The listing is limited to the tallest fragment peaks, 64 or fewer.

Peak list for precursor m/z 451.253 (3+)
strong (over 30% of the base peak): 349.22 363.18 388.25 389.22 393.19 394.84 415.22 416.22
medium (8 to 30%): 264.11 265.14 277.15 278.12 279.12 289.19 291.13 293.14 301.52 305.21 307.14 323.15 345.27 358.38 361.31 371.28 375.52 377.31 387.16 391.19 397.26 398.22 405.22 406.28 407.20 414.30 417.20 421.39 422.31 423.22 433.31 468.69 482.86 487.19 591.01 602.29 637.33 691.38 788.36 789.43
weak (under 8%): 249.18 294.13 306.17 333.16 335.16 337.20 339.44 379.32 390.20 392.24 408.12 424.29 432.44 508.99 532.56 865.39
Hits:
  KM(ox)FTLLDVVNR (99%)
Chemical formula: C60H102N16O17S
Intensity explained: 30%
Bond coverage: 7 of 10
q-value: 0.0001
Protein: Chondroitin sulfate proteoglycan 4 (CSPG4, Q6UVK1)
Protein's organism: Homo sapiens
Stretches of unproven order: K1-F3, N10-R11
Fragment matches: {"289.19": "y2", "301.52": "y5++", "358.38": "y6++", "388.25": "y3", "405.22": "b3-H2O", "415.22": "y7++", "423.22": "b3", "433.31": "b7++", "482.86": "b8++", "487.19": "y4", "532.56": "b9++", "602.29": "y5", "637.33": "b5", "865.39": "b7"}

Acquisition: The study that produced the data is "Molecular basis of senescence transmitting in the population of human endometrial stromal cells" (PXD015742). Sample: Homo sapiens. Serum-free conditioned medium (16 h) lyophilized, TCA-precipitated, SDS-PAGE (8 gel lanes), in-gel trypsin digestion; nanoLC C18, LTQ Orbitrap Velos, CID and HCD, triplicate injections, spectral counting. Experimental condition: strain: endometrial stromal cells from menstrual blood; material: conditioned medium (secretome); treatment: sublethal H2O2 oxidative stress (senescent); time: 7 days after oxidative stress; medium: serum-free DMEM/F12, 16 h conditioning. The proteins underwent trypsin digestion. The instrument was LTQ Orbitrap Velos. Fragment tolerance: 0.5 m/z.